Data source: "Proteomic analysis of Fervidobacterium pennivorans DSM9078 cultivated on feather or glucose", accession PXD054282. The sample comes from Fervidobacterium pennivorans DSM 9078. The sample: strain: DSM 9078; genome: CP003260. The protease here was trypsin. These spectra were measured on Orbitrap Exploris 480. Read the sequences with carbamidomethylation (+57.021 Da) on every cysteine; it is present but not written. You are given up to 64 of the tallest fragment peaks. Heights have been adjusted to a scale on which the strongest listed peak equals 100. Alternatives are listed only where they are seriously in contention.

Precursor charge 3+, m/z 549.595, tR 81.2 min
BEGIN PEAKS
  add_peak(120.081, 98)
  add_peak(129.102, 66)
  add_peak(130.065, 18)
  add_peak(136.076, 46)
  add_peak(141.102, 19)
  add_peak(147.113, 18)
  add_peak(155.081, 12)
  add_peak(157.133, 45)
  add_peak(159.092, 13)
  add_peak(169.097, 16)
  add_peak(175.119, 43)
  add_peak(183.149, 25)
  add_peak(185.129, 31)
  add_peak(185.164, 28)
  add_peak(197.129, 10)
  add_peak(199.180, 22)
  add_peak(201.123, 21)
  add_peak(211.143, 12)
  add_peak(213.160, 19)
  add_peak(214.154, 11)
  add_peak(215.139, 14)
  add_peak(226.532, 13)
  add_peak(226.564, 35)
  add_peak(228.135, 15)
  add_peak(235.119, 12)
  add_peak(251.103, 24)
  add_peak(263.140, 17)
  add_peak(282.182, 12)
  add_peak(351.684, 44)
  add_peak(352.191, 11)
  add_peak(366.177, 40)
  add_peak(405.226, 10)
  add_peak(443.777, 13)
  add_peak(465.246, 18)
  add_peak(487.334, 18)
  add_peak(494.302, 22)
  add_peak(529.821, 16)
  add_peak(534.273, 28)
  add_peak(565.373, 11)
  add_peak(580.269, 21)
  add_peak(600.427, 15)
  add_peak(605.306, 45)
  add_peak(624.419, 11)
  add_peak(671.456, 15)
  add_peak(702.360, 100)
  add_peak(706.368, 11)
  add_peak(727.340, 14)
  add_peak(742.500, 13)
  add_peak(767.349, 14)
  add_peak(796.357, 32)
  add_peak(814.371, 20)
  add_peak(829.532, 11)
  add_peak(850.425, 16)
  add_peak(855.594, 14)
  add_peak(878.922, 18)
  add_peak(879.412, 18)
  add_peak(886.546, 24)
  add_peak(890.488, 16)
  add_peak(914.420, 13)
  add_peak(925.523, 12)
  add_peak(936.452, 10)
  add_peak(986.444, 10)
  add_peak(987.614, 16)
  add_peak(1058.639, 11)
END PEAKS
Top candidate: DLHVDFSMPAEMVR
P(correct): 0.99
Other contenders: n/a
Chemical formula: C71H111N19O22S2
Calculated monoisotopic mass: 1645.7592 Da
Intensity explained: 37%
Backbone bonds with an ion: 10 of 13
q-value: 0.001
Cleavage: one end was not made by the enzyme
Assignments: 120.081 imm F, 175.119 y1, 201.123 a2, 351.684 y6++, 366.177 b3, 405.226 y3, 465.246 b4, 534.273 y4, 580.269 b5, 605.306 y5, 702.360 y6, 727.340 b6, 796.357 b7-H2O, 814.371 b7